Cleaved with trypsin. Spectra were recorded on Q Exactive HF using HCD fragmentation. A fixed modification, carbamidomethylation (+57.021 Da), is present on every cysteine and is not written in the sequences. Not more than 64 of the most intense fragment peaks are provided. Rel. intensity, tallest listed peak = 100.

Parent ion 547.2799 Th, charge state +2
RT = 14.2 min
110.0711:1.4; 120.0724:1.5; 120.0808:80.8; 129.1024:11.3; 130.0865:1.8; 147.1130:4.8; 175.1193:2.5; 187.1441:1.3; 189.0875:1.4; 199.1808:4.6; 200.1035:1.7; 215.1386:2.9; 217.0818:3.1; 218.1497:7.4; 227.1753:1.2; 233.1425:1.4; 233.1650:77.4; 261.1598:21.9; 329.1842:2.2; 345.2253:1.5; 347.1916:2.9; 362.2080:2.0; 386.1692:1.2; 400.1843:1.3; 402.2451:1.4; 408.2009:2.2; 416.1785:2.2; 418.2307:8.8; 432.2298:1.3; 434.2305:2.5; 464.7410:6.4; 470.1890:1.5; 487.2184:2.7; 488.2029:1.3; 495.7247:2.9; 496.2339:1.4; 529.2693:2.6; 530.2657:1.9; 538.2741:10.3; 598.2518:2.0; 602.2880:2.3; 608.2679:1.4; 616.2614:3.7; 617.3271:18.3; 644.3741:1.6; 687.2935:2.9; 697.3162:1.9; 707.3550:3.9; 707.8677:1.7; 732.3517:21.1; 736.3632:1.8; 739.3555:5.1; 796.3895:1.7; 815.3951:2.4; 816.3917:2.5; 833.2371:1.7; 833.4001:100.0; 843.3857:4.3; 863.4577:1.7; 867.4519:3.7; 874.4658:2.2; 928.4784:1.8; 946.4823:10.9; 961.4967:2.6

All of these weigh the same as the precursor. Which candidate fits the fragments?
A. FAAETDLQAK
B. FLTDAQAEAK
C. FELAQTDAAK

Pick B, FLTDAQAEAK. Count the b and y ions that match: 3 for A, 10 for B and 3 for C.

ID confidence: confident, 99%
Assigned peaks: y8 = 833.4001; Imm-F = 120.0808; a2 = 233.1650; b2 = 261.1598; y7 = 732.3517; y6 = 617.3271; y1-H2O = 129.1024; y9 = 946.4823; parent-H2O++ = 538.2741; y4 = 418.2307; y2 = 218.1497; y9-H2O++ = 464.7410; y1 = 147.1130; internal TD = 217.0818; y3 = 347.1916; internal LT = 215.1386; y8-H2O = 815.3951; y8-H2O++ = 408.2009; internal TDAQ = 416.1785; y3-H2O = 329.1842; b3 = 362.2080; b5-H2O = 530.2657; y1-NH3 = 130.0865; y9-H2O = 928.4784; internal AQ = 200.1035; internal TD-CO = 189.0875; internal AQAE = 400.1843; internal LT-CO = 187.1441; internal DAQA = 386.1692
Probably co-isolated: MSTEEIVQR, 2+, precursor 546.77. Ions: y1 = 175.1193; y3 = 402.2451; y5 = 644.3741; y7 = 874.4658; y8 = 961.4967